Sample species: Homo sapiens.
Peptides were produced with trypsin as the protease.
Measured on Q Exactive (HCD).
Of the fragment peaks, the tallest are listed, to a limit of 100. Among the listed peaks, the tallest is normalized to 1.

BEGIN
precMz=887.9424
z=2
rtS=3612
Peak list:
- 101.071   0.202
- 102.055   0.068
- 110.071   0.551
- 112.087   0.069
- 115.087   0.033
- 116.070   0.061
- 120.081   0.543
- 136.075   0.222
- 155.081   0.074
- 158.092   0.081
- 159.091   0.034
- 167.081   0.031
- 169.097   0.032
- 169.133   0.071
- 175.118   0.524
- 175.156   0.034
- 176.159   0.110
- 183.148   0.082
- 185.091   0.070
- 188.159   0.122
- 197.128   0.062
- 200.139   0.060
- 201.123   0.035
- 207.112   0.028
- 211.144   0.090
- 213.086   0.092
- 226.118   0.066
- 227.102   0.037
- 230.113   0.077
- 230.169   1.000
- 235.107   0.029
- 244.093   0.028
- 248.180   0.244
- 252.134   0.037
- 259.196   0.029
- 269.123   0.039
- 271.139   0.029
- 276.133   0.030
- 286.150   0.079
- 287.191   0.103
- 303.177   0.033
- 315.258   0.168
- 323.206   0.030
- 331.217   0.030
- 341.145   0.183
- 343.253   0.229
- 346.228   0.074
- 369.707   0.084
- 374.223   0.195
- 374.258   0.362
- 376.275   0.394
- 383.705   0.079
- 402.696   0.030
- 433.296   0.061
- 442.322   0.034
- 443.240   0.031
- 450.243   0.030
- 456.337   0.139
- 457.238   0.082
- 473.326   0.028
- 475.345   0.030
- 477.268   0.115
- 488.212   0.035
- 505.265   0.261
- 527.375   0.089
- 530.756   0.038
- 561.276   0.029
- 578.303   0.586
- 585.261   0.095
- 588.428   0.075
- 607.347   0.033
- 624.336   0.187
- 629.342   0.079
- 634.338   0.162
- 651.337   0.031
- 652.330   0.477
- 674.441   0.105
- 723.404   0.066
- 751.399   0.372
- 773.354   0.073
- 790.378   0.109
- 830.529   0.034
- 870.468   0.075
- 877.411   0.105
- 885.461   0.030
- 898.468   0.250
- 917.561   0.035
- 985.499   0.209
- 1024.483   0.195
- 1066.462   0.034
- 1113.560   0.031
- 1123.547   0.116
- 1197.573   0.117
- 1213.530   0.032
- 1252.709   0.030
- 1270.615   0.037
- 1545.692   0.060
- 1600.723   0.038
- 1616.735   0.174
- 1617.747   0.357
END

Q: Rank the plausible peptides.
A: (+229.16)-GSMFVFSPDQFQR (secure, 99%)

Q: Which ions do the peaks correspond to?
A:
intact tag: 230.17
y4: 578.30
imm(F): 120.08
y1: 175.12
b4: 652.33
b5: 751.40
b3: 505.27
b6: 898.47
b7: 985.50
imm(Q): 101.07
y8: 1024.48
b2: 374.22
a4: 624.34
int PDQ: 341.15
b9: 1197.57
y9: 1123.55
a3: 477.27
y6: 790.38
y7: 877.41
b1: 287.19
y1-NH3: 158.09
y2-NH3: 286.15
a6: 870.47
a2: 346.23
y6-NH3: 773.35
imm(R-NH3): 112.09
a5: 723.40
y10: 1270.62
int PDQF: 488.21
y2: 303.18
y3: 450.24
a1: 259.20
y4-NH3: 561.28

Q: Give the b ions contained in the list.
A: b1, b2, b3, b4, b5, b6, b7 and b9.

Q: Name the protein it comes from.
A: Protein-L-histidine N-pros-methyltransferase (METTL9, Q9H1A3), residues 124 to 136.

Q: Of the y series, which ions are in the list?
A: y1, y2, y3, y4, y6, y7, y8, y9 and y10.